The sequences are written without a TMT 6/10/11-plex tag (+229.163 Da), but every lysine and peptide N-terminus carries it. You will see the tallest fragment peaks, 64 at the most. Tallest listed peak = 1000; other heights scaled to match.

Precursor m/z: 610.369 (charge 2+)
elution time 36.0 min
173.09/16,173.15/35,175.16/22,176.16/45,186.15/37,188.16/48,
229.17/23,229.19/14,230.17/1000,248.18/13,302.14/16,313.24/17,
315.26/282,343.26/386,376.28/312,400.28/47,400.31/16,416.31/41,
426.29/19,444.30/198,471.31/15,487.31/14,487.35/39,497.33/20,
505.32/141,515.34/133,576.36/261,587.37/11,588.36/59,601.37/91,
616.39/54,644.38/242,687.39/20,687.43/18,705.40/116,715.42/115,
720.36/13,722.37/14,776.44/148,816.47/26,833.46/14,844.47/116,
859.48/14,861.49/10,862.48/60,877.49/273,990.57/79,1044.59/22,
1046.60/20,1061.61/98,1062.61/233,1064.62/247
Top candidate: LTAEAEK 0.99
PTMs: only the fixed ones | Molecular formula: C48[13C]8H96N10[15N]2O17 | Calculated mass: 1218.7225 Da | Intensity explained: 77% | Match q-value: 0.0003 | Precursor neutral mass: 1218.723 Da | Residues the ladder does not order: none
Interpreted peaks:
internal TA: 173.09
intact tag: 230.17
internal TAE: 302.14
a1: 315.26
b1: 343.26
y1: 376.28
a2: 416.31
b2-H2O: 426.29
b2: 444.30
y2-H2O: 487.31
a3: 487.35
b3-H2O: 497.33
y2: 505.32
b3: 515.34
y3: 576.36
parent-H2O++: 601.37
a4: 616.39
b4: 644.38
y4-H2O: 687.39
a5: 687.43
y4: 705.40
b5: 715.42
y5: 776.44
a6: 816.47
b6: 844.47
y6-H2O: 859.48
y6: 877.49

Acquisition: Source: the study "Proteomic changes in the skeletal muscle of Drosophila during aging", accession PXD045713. Sample source (organism): Drosophila melanogaster. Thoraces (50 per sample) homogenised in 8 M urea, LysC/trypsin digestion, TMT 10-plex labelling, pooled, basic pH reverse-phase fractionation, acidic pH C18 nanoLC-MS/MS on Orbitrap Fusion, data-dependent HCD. Conditions of this sample: run type: fraction series; strain: w1118; material: thorax (skeletal muscle), male; mixed conditions: age 1 week and 8 weeks; fraction: 14. The sample was digested using trypsin. The measurements used Orbitrap Fusion as the mass spectrometer and HCD for fragmentation.